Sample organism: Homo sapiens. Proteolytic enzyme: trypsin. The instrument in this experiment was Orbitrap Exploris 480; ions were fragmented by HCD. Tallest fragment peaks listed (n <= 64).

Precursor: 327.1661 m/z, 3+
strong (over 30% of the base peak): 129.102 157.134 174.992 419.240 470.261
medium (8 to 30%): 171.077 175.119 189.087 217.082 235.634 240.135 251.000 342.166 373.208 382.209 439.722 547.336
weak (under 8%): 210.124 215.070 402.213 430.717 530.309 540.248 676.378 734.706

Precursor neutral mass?
Taking the proton mass 1.00728 off the m/z and then multiplying by 3 gives 978.476 Da.

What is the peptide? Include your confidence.
TDSEKPFR
Conf.: 0.99

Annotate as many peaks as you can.
175.119	y1
189.087	a2
210.124	y3²⁺
217.082	b2
382.209	y6²⁺
402.213	y3-NH3
419.240	y3
430.717	y7-H2O²⁺
439.722	y7²⁺
530.309	y4-NH3
547.336	y4
676.378	y5

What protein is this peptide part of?
Thyroid hormone receptor-associated protein 3 (THRAP3, Q9Y2W1), residues 397 to 404.

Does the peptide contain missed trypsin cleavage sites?
None were missed.